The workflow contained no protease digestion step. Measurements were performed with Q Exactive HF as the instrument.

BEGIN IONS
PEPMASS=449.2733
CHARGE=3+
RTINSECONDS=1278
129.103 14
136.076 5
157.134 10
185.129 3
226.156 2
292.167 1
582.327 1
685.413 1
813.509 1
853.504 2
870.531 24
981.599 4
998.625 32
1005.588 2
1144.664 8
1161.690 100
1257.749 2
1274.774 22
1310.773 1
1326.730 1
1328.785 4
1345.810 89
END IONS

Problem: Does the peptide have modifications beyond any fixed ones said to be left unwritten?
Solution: The answer is no.

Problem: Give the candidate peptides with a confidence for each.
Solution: ALYKGKKERPR
Est. probability: 99%

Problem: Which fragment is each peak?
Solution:
- 136.076: immonium Y
- 157.134: a2
- 185.129: b2
- 292.167: int(YK)
- 685.413: y5
- 813.509: y6
- 853.504: y7-NH3
- 870.531: y7
- 981.599: y8-NH3
- 998.625: y8
- 1144.664: y9-NH3
- 1161.690: y9
- 1257.749: y10-NH3
- 1274.774: y10
- 1345.810: parent

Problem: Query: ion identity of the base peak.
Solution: Peak at m/z 1161.690, assigned y9: the last 9 residues (YKGKKERPR), charge 1+.

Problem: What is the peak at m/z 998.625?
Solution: Ion: y8. m/z: 998.625. Corresponds to the last 8 residues (KGKKERPR), charge 1+.